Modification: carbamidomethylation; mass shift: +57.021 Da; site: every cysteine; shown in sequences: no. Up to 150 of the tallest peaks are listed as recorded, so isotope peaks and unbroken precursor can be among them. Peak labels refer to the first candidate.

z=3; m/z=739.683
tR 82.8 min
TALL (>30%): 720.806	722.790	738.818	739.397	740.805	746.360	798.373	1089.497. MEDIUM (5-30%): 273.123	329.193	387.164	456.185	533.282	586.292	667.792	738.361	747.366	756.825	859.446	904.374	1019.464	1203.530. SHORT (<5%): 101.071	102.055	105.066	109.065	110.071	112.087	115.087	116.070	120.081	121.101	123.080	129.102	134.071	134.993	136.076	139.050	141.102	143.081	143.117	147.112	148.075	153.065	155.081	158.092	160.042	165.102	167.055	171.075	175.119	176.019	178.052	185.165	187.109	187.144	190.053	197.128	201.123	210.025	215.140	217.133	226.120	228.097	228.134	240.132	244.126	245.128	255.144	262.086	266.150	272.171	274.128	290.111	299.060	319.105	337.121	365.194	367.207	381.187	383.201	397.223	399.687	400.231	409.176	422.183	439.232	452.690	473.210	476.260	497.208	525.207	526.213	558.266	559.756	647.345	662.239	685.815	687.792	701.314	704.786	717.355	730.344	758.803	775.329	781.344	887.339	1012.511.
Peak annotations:
| m/z | ion |
|---|---|
| 175.119 | y1 |
| 272.171 | y2 |
| 400.231 | y3 |
| 586.292 | y5 |
| 701.314 | y6 |
| 798.373 | y7 |
| 399.687 | y7^2+ |
| 1012.511 | y9 |
| 190.053 | b1 |
| 662.239 | b5 |
| 775.329 | b6 |
| 904.374 | b7 |
| 452.690 | b7^2+ |
| 559.756 | b9^2+ |
| 158.092 | y1-NH3 |
| 255.144 | y2-NH3 |
| 383.201 | y3-NH3 |
| 781.344 | y7-NH3 |
| 887.339 | b7-NH3 |
| 101.071 | immonium Q |
| 102.055 | immonium E |
| 112.087 | immonium R-NH3 |
Sequence: [+42.0106]-M[+15.9949]DKDNLELTSTIPDGEQPR
Reliability: 0.99
Alternatives: none close
Modified residues: acetylation on the N-terminus and oxidation on M1
Formula: C91H149N25O37S
Share of listed intensity explained: 20%
Cleavages seen: 12 of 18
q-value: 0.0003
Source protein: RRM domain-containing protein (CHLRE_16g662702v5, A0A2K3CTM9)
Protein positions: 1-19
Taxon: Chlamydomonas reinhardtii
Residues the ladder does not order: D2-N5, L8-T9, T11-I12, G15-E16

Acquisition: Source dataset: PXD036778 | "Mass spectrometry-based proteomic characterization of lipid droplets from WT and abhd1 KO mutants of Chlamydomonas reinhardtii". Organism of origin: Chlamydomonas reinhardtii. Sample conditions: material: isolated lipid droplets; treatment: nitrogen starvation; genotype: abhd1-1 knockout. Digestion: trypsin. Note that the instrument was Q Exactive HF.